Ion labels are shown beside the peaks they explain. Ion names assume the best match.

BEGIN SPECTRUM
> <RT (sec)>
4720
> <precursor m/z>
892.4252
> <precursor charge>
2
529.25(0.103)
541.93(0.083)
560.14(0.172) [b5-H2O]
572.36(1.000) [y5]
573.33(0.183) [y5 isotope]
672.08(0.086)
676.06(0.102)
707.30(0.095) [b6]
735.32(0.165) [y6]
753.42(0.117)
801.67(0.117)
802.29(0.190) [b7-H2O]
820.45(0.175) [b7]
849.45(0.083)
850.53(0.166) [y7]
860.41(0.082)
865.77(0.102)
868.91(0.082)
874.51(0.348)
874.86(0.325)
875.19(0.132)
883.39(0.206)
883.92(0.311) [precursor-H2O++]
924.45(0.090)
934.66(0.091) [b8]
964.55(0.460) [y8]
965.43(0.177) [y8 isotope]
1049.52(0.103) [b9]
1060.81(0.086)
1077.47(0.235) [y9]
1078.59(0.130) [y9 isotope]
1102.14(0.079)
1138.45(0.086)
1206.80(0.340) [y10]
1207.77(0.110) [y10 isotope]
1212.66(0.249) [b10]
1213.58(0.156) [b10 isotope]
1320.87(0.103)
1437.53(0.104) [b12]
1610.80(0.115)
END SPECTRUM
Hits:
- FTSELEINDYPQTAR 99%
Mods: none
Formula: C78H118N20O28
Theoretical neutral mass: 1782.8424 Da
Precursor error: -3.7 ppm
Matched intensity: 65%
Bond coverage: 7 of 14
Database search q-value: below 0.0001
Protein: RNA helicase (AB1Y20_016381, A0AB34ICJ0)
Position in protein: 1118-1132
Species: Prymnesium parvum
Stretches of unproven order: F1-L5, P11-Q12, T13-R15

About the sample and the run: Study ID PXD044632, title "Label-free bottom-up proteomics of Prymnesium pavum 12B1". The sample was prepared from Prymnesium parvum. The sample: strain: 12B1; material: lyophilized cell pellet; extract: tryptic peptides (urea/SDS lysate). Protease used: trypsin. How were the spectra acquired? On Orbitrap Fusion, using CID. Low-resolution MS/MS; allow 0.5 m/z on fragment masses.